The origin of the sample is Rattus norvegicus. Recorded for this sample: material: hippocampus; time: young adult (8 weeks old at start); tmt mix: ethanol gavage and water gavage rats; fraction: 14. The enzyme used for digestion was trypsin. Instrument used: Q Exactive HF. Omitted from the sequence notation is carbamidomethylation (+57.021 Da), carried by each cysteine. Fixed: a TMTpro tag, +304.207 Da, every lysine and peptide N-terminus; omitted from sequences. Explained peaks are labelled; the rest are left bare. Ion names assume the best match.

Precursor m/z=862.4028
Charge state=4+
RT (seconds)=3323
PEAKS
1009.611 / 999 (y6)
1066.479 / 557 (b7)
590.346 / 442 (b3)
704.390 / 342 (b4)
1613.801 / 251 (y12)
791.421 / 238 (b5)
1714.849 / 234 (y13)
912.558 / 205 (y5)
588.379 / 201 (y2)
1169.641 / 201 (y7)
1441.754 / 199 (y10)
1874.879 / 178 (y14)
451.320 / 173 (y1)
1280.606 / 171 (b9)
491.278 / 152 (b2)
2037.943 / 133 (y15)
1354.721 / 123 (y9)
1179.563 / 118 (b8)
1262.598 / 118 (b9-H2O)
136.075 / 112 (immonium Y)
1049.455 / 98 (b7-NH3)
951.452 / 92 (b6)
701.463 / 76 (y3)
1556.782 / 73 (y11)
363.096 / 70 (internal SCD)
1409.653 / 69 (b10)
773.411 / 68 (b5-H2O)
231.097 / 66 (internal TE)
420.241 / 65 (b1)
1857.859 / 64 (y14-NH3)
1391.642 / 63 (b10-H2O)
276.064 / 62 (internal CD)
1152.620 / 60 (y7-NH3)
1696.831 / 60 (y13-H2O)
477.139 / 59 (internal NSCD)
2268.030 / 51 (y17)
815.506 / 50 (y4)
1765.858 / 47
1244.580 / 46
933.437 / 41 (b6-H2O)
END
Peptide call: DAVNSCDITEYCTGDSGQCPPNLHK 0.99
Modified residues: only the fixed ones
Molecular formula: C130[13C]14H226N36[15N]4O51S3
Matched intensity: 99%
Bonds covered: 23 of 24
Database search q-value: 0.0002
Measured neutral mass: 3445.582 Da
Stretches of unproven order: G17-Q18